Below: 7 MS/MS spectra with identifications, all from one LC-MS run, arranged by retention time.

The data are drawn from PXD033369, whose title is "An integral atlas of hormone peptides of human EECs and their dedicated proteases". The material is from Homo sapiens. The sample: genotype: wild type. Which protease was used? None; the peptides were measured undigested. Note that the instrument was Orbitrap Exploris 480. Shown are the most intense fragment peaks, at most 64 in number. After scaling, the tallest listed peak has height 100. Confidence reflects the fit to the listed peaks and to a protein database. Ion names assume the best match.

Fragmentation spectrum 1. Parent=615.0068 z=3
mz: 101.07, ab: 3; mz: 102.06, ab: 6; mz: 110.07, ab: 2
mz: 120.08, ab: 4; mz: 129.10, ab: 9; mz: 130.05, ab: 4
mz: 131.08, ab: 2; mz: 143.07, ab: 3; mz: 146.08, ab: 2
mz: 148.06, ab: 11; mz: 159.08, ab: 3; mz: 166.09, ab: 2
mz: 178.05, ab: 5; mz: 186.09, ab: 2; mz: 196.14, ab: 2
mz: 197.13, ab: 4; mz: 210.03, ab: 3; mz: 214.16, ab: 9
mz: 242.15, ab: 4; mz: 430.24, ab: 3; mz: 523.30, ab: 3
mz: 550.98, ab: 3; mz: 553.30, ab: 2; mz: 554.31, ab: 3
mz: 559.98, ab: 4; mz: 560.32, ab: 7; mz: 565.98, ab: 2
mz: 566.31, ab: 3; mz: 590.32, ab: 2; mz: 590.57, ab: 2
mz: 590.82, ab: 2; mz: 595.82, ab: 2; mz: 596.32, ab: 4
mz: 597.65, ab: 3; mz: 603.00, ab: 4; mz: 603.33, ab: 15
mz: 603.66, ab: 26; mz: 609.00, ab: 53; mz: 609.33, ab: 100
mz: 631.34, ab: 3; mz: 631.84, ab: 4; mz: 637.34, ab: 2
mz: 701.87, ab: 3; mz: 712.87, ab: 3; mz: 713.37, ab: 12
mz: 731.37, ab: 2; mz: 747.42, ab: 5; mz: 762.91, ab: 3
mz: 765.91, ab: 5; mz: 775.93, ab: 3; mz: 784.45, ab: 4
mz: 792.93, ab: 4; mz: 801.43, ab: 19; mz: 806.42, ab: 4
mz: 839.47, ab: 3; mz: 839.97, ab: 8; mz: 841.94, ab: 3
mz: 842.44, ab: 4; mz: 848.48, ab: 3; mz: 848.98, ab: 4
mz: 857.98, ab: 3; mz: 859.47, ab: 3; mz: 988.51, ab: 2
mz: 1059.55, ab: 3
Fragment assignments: 148.06 is y(1) +E | 731.37 is y(6) | 859.47 is y(7) +K | 430.24 is y(7)(2+) | 988.51 is y(8) +E | 1059.55 is y(9) +A | 637.34 is y(11)(2+) +LT | 701.87 is y(12)(2+) +E | 765.91 is y(13)(2+) +K | 801.43 is y(14)(2+) +A | 857.98 is y(15)(2+) +L | 242.15 is b(2) +QL | 848.48 is b(15)(2+) | 130.05 is y(1)-H2O | 842.44 is y(7)-NH3 | 792.93 is y(14)-NH3(2+) | 848.98 is y(15)-H2O(2+) | 553.30 is b(5)-NH3 | 747.42 is b(13)-NH3(2+) | 775.93 is b(14)-NH3(2+) | 839.47 is b(15)-H2O(2+) | 839.97 is b(15)-NH3(2+) | 101.07 is a(1) | 214.16 is a(2) | 609.00 is parent-H2O(3+) | 609.33 is parent-NH3(3+) | 186.09 is internal GQ | 102.06 is Imm-E
Proposed peptide: QLAKELTAEKRLEGQE
Probability: 99%

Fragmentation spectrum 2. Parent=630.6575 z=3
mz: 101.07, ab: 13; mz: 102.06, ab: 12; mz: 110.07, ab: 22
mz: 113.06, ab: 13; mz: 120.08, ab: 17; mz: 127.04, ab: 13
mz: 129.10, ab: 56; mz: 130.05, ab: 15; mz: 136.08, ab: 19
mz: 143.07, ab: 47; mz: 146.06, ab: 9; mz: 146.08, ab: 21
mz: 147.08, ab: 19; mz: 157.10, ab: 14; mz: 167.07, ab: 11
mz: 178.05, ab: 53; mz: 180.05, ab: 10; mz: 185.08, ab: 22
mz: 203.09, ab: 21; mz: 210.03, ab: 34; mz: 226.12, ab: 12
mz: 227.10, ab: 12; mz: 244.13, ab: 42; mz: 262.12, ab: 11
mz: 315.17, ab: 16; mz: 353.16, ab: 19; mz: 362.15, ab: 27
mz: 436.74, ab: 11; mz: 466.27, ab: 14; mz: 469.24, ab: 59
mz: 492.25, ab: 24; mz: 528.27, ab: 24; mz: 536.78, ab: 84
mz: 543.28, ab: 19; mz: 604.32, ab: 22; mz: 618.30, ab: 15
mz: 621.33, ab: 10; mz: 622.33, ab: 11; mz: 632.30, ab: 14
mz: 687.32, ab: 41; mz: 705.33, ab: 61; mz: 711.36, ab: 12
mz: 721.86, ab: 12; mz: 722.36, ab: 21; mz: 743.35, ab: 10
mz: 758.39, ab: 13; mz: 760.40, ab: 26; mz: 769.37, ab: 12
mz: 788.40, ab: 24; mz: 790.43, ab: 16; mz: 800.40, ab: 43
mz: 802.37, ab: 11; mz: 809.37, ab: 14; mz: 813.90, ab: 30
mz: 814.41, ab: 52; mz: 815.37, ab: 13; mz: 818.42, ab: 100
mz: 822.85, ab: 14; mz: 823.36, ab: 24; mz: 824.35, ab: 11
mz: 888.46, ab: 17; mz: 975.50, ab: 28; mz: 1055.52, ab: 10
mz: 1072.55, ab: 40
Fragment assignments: 315.17 is y(3) +PQA | 469.24 is y(5) +PG | 632.30 is y(6) +Y | 760.40 is y(7) +K | 888.46 is y(8) +Q | 975.50 is y(9) +S | 1072.55 is y(10) +P | 536.78 is y(10)(2+) | 353.16 is b(3) +NTH | 618.30 is b(6) +PPA | 705.33 is b(7) +S | 818.42 is b(8) +L | 711.36 is b(13)(2+) | 788.40 is b(15)(2+) +PG | 1055.52 is y(10)-NH3 | 528.27 is y(10)-NH3(2+) | 687.32 is b(7)-H2O | 800.40 is b(8)-H2O | 790.43 is a(8) | 226.12 is internal PQ | 466.27 is internal PPASL | 101.07 is Imm-Q | 110.07 is Imm-H | 136.08 is Imm-Y
Proposed peptide: NTHPPASLPSQKYPGPQA
Probability: 99%

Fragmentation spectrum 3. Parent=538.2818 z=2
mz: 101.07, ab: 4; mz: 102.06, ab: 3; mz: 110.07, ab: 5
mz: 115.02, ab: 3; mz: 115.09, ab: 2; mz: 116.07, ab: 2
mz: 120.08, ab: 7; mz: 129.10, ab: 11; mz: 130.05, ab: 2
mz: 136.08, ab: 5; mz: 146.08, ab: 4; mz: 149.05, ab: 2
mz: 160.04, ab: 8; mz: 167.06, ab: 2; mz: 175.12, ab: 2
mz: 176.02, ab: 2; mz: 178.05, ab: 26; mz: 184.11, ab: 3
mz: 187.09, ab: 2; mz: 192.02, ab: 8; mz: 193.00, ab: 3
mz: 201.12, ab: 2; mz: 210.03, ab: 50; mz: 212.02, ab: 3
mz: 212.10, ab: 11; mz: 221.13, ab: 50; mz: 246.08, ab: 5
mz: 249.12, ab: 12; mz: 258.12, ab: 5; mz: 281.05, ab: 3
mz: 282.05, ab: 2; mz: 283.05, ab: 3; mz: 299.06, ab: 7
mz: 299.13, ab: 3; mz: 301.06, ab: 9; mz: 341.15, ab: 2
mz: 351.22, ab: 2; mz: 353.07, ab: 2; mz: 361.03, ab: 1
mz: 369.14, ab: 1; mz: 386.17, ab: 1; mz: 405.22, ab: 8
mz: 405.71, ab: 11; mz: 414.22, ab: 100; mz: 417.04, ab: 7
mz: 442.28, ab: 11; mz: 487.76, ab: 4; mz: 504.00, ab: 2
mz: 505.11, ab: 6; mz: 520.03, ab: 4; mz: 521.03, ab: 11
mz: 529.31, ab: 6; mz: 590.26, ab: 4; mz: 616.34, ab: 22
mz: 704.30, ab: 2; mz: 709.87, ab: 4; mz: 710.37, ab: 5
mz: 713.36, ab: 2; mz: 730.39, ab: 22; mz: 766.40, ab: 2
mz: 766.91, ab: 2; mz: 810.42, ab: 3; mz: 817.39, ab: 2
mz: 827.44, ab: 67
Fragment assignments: 175.12 is y(1) +R | 442.28 is y(4) +PGL | 529.31 is y(5) +S | 616.34 is y(6) +S | 730.39 is y(7) +N | 827.44 is y(8) +P | 414.22 is y(8)(2+) | 487.76 is y(9)(2+) +F | 249.12 is b(2) +TF | 713.36 is y(7)-NH3 | 810.42 is y(8)-NH3 | 405.22 is y(8)-H2O(2+) | 405.71 is y(8)-NH3(2+) | 221.13 is a(2) | 184.11 is internal PN-CO | 212.10 is internal PN | 386.17 is internal PNSS | 120.08 is Imm-F
Proposed peptide: TFPNSSPGLR
Probability: 99%

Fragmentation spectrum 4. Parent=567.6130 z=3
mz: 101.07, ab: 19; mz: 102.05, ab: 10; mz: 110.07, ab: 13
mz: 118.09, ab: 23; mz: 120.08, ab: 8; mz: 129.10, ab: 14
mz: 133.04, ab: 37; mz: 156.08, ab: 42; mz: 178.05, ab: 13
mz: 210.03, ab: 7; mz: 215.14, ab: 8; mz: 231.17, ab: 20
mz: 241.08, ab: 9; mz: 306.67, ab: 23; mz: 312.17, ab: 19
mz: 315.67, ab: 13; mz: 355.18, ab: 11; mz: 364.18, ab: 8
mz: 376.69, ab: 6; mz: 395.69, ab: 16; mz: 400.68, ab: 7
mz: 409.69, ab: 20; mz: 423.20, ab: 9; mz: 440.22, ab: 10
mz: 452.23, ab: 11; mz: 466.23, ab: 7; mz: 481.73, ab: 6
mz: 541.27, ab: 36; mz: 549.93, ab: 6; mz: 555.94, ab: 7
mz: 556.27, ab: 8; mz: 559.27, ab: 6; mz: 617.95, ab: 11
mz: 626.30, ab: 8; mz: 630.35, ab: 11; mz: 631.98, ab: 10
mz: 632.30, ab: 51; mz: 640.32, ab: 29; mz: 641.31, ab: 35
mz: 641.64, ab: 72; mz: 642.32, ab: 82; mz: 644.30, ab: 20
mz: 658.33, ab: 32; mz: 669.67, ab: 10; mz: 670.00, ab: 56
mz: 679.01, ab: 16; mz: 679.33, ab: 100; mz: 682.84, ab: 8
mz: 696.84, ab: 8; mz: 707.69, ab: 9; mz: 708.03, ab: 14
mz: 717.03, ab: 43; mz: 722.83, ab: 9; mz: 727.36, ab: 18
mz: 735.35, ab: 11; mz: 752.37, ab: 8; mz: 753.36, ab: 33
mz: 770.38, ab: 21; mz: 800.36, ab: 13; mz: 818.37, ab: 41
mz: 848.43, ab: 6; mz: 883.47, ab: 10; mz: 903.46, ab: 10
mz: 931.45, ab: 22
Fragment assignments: 156.08 is y(1) +H | 312.17 is y(3) +GV | 440.22 is y(4) +Q | 541.27 is y(5) +T | 642.32 is y(6) +T | 770.38 is y(7) +Q | 883.47 is y(8) +L | 559.27 is b(4) | 658.33 is b(5) +V | 818.37 is b(6) +C(+57.02) | 409.69 is b(6)(2+) | 931.45 is b(7) +L | 466.23 is b(7)(2+) | 423.20 is y(4)-NH3 | 752.37 is y(7)-H2O | 753.36 is y(7)-NH3 | 376.69 is y(7)-H2O(2+) | 640.32 is b(5)-H2O | 641.31 is b(5)-NH3 | 800.36 is b(6)-H2O | 400.68 is b(6)-H2O(2+) | 102.05 is a(1) | 215.14 is a(2) | 903.46 is a(7) | 101.07 is Imm-Q | 110.07 is Imm-H | 133.04 is Imm-C(cam)
Proposed peptide: ELRC(+57.02)VC(+57.02)LQTTQGVH
Probability: 99%

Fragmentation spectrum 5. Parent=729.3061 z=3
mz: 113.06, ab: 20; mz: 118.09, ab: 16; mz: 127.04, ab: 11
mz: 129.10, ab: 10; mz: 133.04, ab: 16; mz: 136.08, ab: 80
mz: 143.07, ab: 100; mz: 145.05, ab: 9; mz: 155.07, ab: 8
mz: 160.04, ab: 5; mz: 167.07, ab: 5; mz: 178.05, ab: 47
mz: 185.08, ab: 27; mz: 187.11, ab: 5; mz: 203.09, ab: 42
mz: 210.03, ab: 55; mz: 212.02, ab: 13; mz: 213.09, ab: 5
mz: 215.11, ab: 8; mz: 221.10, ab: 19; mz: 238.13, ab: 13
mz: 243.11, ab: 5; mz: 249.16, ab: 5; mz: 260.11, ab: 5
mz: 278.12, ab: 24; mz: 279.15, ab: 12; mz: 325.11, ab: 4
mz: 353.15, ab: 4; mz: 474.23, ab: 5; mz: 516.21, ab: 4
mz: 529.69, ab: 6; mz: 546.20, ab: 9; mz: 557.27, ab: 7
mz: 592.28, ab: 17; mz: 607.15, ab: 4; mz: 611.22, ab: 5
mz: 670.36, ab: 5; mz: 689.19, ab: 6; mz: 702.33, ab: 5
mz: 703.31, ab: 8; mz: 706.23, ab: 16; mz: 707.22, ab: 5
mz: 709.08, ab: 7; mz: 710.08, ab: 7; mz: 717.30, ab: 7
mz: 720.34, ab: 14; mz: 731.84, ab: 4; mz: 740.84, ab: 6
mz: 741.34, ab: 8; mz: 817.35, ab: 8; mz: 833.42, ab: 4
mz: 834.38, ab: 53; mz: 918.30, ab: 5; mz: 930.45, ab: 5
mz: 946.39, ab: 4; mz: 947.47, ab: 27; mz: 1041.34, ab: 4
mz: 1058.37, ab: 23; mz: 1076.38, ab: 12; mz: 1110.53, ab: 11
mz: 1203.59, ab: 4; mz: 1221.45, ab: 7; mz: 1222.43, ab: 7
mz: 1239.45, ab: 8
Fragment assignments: 118.09 is y(1) +V | 278.12 is y(2) +C(+57.02) | 592.28 is y(5) +KGE | 720.34 is y(6) +Q | 834.38 is y(7) +N | 947.47 is y(8) +L | 474.23 is y(8)(2+) | 1110.53 is y(9) +Y | 740.84 is y(13)(2+) | 215.11 is b(2) +VD | 546.20 is b(5) +GC(+57.02)N | 706.23 is b(6) +C(+57.02) | 1076.38 is b(10) | 1239.45 is b(11) +Y | 260.11 is y(2)-H2O | 702.33 is y(6)-H2O | 703.31 is y(6)-NH3 | 817.35 is y(7)-NH3 | 930.45 is y(8)-NH3 | 731.84 is y(13)-H2O(2+) | 1058.37 is b(10)-H2O | 1222.43 is b(11)-NH3 | 946.39 is b(17)-NH3(2+) | 187.11 is a(2) | 213.09 is internal PD | 243.11 is internal NQ | 133.04 is Imm-C(cam) | 136.08 is Imm-Y | 741.34 is y(13)(2+) iso1
Proposed peptide: VDGC(+57.02)NC(+57.02)PDGTYLNQKGEC(+57.02)V
Probability: 99%

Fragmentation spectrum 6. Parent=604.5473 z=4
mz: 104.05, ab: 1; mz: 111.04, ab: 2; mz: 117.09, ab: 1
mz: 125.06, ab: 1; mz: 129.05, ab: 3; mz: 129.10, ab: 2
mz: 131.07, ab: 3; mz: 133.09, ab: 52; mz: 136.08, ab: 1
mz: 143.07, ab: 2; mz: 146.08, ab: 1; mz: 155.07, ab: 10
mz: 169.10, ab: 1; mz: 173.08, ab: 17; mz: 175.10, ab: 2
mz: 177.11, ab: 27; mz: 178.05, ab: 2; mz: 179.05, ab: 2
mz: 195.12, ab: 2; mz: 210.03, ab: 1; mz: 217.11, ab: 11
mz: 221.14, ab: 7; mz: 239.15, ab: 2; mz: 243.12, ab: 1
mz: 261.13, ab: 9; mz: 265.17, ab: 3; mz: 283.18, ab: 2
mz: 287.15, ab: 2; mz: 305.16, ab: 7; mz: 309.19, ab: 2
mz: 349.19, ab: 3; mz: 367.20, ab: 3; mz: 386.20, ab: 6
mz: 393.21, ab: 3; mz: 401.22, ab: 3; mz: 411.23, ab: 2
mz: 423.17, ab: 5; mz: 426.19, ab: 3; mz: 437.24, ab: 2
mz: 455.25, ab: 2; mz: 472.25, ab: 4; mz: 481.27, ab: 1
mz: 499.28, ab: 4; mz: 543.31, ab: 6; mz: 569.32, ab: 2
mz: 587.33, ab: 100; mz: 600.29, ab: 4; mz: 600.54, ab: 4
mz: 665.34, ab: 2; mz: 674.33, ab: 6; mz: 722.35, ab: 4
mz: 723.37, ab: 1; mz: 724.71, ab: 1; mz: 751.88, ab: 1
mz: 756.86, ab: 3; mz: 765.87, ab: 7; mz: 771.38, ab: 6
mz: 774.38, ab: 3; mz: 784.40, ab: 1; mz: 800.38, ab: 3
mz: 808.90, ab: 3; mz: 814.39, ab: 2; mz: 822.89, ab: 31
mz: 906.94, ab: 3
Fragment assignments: 401.22 is y(3) +PRE | 472.25 is y(4) +A | 674.33 is y(6) +AM | 771.38 is y(7) +P | 386.20 is y(7)(2+) | 665.34 is b(11)(2+) | 722.35 is b(12)(2+) +N | 765.87 is b(13)(2+) +S | 822.89 is b(14)(2+) +N | 906.94 is b(16)(2+) +PA | 756.86 is b(13)-H2O(2+) | 814.39 is b(14)-NH3(2+) | 600.29 is parent-NH3(4+) | 104.05 is Imm-M | 600.54 is parent-NH3(4+) iso1
Proposed peptide: DEMRLELQRSANSNPAMAPRE
Probability: 90%

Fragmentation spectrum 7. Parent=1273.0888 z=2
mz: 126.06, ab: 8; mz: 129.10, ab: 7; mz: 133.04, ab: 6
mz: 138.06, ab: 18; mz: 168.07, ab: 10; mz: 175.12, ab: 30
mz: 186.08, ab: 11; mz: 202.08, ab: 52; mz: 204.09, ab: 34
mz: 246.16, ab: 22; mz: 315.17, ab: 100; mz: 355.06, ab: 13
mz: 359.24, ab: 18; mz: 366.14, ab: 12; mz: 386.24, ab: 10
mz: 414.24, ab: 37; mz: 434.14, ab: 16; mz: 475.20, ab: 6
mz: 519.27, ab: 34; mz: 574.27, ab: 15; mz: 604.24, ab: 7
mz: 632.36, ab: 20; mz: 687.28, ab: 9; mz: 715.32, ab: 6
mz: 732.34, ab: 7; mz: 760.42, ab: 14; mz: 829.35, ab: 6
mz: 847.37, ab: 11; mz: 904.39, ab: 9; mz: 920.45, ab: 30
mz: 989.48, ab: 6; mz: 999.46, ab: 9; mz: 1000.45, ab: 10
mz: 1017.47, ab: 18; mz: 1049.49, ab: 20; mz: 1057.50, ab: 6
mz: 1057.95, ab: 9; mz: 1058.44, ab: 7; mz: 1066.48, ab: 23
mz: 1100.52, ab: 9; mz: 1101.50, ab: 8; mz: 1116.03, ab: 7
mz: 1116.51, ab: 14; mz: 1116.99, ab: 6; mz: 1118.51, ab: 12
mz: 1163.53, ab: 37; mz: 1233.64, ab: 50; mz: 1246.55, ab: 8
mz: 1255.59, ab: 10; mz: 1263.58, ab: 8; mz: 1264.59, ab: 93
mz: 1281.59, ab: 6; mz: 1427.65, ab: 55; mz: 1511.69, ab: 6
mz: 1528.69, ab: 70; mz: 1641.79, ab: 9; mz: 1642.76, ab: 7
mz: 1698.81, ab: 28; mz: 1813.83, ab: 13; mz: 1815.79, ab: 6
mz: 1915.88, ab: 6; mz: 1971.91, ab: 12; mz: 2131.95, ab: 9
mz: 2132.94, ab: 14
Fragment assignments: 175.12 is y(1) +R | 246.16 is y(2) +A | 359.24 is y(3) +L | 519.27 is y(4) +C(+57.02) | 632.36 is y(5) +L | 760.42 is y(6) +Q | 920.45 is y(7) +C(+57.02) | 1049.49 is y(8) +E | 1163.53 is y(9) +N | 1264.59 is y(10) +T | 1427.65 is y(11) +Y | 1528.69 is y(12) +T | 1641.79 is y(13) +L | 1698.81 is y(14) +G | 1813.83 is y(15) +D | 1971.91 is y(17) +GT | 2131.95 is y(18) +C(+57.02) | 1066.48 is y(18)(2+) | 202.08 is b(2) +SN | 315.17 is b(3) +L | 414.24 is b(4) +V | 574.27 is b(5) +C(+57.02) | 732.34 is b(7) +GT | 847.37 is b(8) +D | 904.39 is b(9) +G | 1017.47 is b(10) +L | 1118.51 is b(11) +T | 1281.59 is b(12) +Y | 1246.55 is y(10)-H2O | 1511.69 is y(12)-NH3 | 1057.95 is y(18)-NH3(2+) | 715.32 is b(7)-NH3 | 829.35 is b(8)-H2O | 999.46 is b(10)-H2O | 1000.45 is b(10)-NH3 | 1100.52 is b(11)-H2O | 1101.50 is b(11)-NH3 | 1263.58 is b(12)-H2O | 386.24 is a(4) | 989.48 is a(10) | 434.14 is internal C(+57.02)GTD | 133.04 is Imm-C(cam) | 2132.94 is y(18) iso1
Proposed peptide: SNLVC(+57.02)GTDGLTYTNEC(+57.02)QLC(+57.02)LAR
Probability: 99%